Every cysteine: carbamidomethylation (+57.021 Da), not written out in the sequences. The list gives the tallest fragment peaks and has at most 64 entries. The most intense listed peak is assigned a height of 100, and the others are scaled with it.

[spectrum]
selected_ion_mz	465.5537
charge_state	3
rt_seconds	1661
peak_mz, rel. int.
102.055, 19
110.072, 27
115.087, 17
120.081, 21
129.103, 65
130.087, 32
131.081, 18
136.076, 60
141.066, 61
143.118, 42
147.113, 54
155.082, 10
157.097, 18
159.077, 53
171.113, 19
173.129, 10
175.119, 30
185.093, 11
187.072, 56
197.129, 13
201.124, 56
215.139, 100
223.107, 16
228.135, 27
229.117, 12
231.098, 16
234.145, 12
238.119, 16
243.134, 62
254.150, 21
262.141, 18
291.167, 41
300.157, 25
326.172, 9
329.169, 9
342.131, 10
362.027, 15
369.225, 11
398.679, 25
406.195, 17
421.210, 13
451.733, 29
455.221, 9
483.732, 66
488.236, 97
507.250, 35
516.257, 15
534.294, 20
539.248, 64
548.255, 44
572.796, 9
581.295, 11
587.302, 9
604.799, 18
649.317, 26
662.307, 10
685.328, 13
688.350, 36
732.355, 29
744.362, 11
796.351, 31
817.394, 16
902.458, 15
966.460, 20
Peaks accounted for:
102.055: immonium E
129.103: y1-H2O
130.087: y1-NH3
147.113: y1
159.077: a2
187.072: b2
234.145: y2
291.167: y3
300.157: b3
398.679: y7^2+
406.195: y4
451.733: y9-CH4SO^2+
455.221: y8^2+
483.732: y9^2+
516.257: y10-CH4SO^2+
534.294: y5
539.248: y10-H2O^2+
548.255: y10^2+
572.796: y11-CH4SO^2+
581.295: b6-H2O
604.799: y11^2+
649.317: y6
662.307: y12^2+
732.355: y7-CH4SO
796.351: y7
902.458: y9-CH4SO
966.460: y9
Likeliest peptide: ADIEGIM[Oxidation]DKDGSK - confident, 99%
Formula: C56H95N15O24S
Calculated mass: 1393.6395 Da
Precursor error: -0.2 ppm
Matched intensity: 45%
Bonds covered: 12 of 12
Source protein: Cytochrome c peroxidase, mitochondrial (Esi_0009_0009, D8LTK5)
Residues: 99-111
Organism: Ectocarpus siliculosus
Order not shown by the fragments: none
Probably co-isolated: LETVPEDK/2 at m/z 465.74, with b2 243.134, y2 262.141, y4 488.236, y5 587.302, y6 688.350, y7 817.394

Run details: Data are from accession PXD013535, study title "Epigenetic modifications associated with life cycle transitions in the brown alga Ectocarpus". This one is from Ectocarpus siliculosus. Recorded for this sample: strain: Ec32; material: histones from isolated nuclei; extract: acid-extracted histones, SDS-PAGE gel band, protease digest. The proteins underwent trypsin digestion. Acquisition details: instrument Q Exactive HF-X, fragmentation HCD.